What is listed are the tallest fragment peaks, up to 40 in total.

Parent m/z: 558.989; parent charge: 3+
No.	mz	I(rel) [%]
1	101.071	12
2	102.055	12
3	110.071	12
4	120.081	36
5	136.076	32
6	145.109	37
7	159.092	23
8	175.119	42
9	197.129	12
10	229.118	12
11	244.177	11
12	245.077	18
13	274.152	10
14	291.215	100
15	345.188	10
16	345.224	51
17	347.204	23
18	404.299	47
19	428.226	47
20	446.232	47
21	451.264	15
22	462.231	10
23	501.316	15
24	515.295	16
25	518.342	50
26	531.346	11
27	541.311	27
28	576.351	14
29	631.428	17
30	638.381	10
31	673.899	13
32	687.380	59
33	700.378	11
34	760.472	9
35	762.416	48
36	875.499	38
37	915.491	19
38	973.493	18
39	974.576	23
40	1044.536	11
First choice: (itraq4)-EATIQLDELNLK(itraq4)
Probability: 99%
Mods: an iTRAQ 4-plex tag on the N-terminus and an iTRAQ 4-plex tag on K12 | Share of listed intensity explained: 58% | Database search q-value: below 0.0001 | Measured neutral mass: 1673.945 Da
Peaks accounted for:
ion	m/z
Imm-Q	101.071
Imm-E	102.055
cleaved tag	145.109
int(LD)	229.118
int(DE)	245.077
b1	274.152
y1	291.215
b2	345.188
y2	404.299
b3-H2O	428.226
b3	446.232
y3-NH3	501.316
y3	518.342
b4-H2O	541.311
y4	631.428
b5	687.380
y5	760.472
y6	875.499
b7	915.491
b8	1044.536

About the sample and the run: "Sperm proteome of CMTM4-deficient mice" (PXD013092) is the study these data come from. Sample source (organism): Mus musculus. The sample: material: sperm; itraq mix: Cmtm4 knockout and wild type. The digesting enzyme was trypsin. MS instrument: Q Exactive.